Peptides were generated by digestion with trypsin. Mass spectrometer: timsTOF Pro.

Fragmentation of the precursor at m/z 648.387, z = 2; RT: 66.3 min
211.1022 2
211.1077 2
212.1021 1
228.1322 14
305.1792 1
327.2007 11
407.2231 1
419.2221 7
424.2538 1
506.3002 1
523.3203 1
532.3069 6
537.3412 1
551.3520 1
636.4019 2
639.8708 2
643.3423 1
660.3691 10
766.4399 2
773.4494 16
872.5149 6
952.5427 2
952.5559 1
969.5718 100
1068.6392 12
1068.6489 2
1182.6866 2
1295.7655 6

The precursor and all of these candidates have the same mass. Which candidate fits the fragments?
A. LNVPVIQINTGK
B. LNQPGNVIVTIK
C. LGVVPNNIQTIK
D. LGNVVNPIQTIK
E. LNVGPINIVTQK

Result: A, LNVPVIQINTGK. b and y ions that find a matching peak: 14 for A, 3 for B, 1 for C, 1 for D and 5 for E.

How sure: 99%
Assignments:
b2-NH3: 211.1077
b2: 228.1322
y3: 305.1792
b3: 327.2007
b4-NH3: 407.2231
y4: 419.2221
b4: 424.2538
b5-NH3: 506.3002
b5: 523.3203
y5: 532.3069
internal PVIQI: 551.3520
b6: 636.4019
prec-NH3 2+: 639.8708
y6-NH3: 643.3423
y6: 660.3691
y7: 773.4494
y8: 872.5149
y9-NH3: 952.5427
y9: 969.5718
y10: 1068.6392
y11: 1182.6866
prec: 1295.7655